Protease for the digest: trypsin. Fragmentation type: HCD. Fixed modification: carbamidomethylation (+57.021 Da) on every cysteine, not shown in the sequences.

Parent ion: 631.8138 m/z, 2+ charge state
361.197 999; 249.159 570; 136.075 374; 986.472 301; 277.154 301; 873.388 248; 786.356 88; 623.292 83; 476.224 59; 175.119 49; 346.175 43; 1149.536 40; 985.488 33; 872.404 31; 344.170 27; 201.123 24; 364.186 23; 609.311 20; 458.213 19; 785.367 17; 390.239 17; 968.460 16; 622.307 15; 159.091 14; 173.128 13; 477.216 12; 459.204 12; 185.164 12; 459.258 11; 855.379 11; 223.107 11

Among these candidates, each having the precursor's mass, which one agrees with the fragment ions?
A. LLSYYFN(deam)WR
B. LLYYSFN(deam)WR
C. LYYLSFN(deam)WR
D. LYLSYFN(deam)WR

Candidate D: LYLSYFN(deam)WR. Series b and y, matched ions: 6 for A, 7 for B, 7 for C and 10 for D.

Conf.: almost certain
Peak identities: {"136.08": "imm. Y", "159.09": "imm. W", "173.13": "internal LS-CO", "175.12": "y1", "201.12": "internal LS", "249.16": "a2", "277.15": "b2", "344.17": "y2-NH3", "346.18": "internal YLS-H2O", "361.20": "y2", "364.19": "internal YLS", "390.24": "b3", "458.21": "y3-H2O", "459.26": "b4-H2O", "476.22": "y3", "623.29": "y4", "786.36": "y5", "855.38": "y6-H2O", "873.39": "y6", "968.46": "y7-H2O", "986.47": "y7", "1149.54": "y8"}